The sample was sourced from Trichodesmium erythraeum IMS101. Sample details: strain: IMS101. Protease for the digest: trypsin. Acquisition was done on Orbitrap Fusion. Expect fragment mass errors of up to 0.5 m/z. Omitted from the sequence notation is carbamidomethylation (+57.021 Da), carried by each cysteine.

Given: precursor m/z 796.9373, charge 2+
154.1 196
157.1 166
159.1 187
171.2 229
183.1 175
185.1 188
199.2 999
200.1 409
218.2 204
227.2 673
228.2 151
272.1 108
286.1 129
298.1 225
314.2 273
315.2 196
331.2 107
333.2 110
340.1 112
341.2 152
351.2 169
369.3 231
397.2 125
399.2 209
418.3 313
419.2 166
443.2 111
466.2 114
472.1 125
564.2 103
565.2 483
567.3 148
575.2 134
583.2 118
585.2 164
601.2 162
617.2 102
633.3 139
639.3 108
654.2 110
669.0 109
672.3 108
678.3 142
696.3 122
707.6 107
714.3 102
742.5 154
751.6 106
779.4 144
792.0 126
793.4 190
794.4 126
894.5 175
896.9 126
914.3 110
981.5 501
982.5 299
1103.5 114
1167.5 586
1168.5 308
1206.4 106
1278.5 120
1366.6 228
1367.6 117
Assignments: y2+ +AK = 218.2; y3+ +I = 331.2; y4+ +S = 418.3; y5+ +F = 565.2; y6+ +I = 678.3; y7+ +T = 779.4; y8+ +D = 894.5; y9+ +S = 981.5; y10+ +W = 1167.5; y12+ +AQ = 1366.6; b2+ +LI = 227.2; b3+ +A = 298.1; y3-NH3+ = 314.2; a2+ = 199.2; immonium W = 159.1; y9+ 13C = 982.5; y10+ 13C = 1168.5; y12+ 13C = 1367.6
Leading candidate: LIAQWSDTIFSIAK (99%)
Chemical formula: C75H117N17O21
Theoretical neutral mass: 1591.8610 Da
Order taken from the database: A13-K14